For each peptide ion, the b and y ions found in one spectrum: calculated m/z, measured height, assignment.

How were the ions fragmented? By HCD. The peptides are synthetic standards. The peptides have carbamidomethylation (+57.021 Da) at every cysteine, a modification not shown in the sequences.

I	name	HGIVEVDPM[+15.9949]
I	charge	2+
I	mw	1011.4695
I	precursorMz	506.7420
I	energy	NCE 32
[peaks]
166.0532 18 <y_1>, 195.0876 12 <b_2>, 263.1060 100 <y_2>, 308.1717 17 <b_3>, 378.1329 5 <y_3>, 407.2401 13 <b_4>, 536.2827 15 <b_5>, 635.3511 10 <b_6>, 750.3781 45 <b_7>
END

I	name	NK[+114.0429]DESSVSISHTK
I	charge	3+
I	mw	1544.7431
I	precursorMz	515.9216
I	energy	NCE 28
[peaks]
147.1128 3 <y_1>, 248.1605 6 <y_2>, 293.1714 3 <y_5^2>, 336.6874 26 <y_6^2>, 357.1881 8 <b_2>, 385.2194 5 <y_3>, 386.2216 8 <y_7^2>, 388.1645 2 <b_6^2>, 429.7376 3 <y_8^2>, 472.2514 30 <y_4>
473.2536 11 <y_9^2>, 481.2147 5 <b_8^2>, 537.7749 3 <y_10^2>, 585.3355 22 <y_5>, 595.2884 18 <y_11^2>, 601.2576 3 <b_4>, 672.3675 100 <y_6>, 700.3260 2 <b_12^2>, 716.3574 14 <y_12^2>, 771.4359 12 <y_7>
775.3217 41 <b_6>, 858.4680 4 <y_8>, 874.3901 9 <b_7>, 945.5000 3 <y_9>, 961.4221 4 <b_8>
END

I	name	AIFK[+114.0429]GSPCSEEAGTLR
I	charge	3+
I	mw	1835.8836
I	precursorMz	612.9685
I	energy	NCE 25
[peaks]
175.1190 2 <y_1>, 185.1284 21 <b_2>, 288.2030 2 <y_2>, 332.1969 3 <b_3>, 389.2507 1 <y_3>, 431.7169 1 <y_8^2>, 446.2722 21 <y_4>, 517.3093 22 <y_5>, 560.2586 44 <y_10^2>, 574.3348 7 <b_4>
596.2768 2 <b_10^2>, 603.7746 5 <y_11^2>, 631.3562 3 <b_5>, 632.2853 3 <y_12^2>, 646.3519 23 <y_6>, 660.7981 2 <b_11^2>, 696.3167 2 <b_12^2>, 718.3882 8 <b_6>, 753.3543 20 <y_13^2>, 775.3945 10 <y_7>
826.8885 100 <y_14^2>, 862.4265 20 <y_8>, 975.4717 2 <b_8>, 1022.4572 4 <y_9>, 1119.5099 12 <y_10>, 1191.5463 2 <b_10>, 1206.5419 2 <y_11>, 1263.5634 10 <y_12>
END